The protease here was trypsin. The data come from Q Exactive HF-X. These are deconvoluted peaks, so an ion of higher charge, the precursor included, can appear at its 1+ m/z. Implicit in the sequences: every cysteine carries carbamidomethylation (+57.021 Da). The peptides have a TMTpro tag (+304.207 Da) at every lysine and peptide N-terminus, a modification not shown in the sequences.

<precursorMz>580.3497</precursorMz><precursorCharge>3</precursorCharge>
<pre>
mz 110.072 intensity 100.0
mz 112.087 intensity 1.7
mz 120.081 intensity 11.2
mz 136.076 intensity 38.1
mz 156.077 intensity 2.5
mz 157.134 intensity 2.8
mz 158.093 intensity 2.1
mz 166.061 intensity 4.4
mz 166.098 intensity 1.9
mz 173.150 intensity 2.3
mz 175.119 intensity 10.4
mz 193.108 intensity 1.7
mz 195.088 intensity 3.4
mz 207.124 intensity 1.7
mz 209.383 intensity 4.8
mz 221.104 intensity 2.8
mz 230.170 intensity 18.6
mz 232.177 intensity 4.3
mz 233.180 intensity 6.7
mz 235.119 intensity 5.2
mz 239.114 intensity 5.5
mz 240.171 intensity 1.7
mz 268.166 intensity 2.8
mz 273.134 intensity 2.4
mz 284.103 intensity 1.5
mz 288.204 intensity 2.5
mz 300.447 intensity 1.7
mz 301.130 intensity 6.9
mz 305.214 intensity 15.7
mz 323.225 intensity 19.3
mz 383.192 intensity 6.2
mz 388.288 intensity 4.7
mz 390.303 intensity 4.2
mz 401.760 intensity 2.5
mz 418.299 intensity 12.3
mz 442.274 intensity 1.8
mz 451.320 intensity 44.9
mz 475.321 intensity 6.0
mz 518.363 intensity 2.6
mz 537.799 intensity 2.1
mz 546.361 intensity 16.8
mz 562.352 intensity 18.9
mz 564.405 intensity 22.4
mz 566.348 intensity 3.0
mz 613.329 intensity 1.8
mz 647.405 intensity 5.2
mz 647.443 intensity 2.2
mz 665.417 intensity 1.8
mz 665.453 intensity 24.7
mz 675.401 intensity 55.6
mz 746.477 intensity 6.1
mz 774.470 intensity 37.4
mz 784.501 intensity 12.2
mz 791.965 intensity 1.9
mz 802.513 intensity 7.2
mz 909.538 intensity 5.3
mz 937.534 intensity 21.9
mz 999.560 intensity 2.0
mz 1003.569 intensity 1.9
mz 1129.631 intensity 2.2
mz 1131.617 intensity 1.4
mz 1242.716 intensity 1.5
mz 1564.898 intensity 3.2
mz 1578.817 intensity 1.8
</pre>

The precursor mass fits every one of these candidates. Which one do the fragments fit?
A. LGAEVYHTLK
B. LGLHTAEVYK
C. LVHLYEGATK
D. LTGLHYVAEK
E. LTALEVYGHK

A, that is, LGAEVYHTLK.

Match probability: 0.99
Peak labels:
mz,ion
110.072,immonium H
675.401,b4+
451.320,y1+
136.076,immonium Y
774.470,b5+
665.453,y3+
564.405,y2+
937.534,b6+
546.361,b3+
305.214,cleaved tag
418.299,b1+
784.501,y4-H2O+
802.513,y4+
301.130,int(YH)
746.477,a5+
475.321,b2+
239.114,int(HT)
909.538,a6+
647.405,a4+
390.303,a1+
221.104,int(HT-H2O)
518.363,a3+
401.760,y4++
273.134,int(YH-CO)
647.443,y3-H2O+
537.799,b7++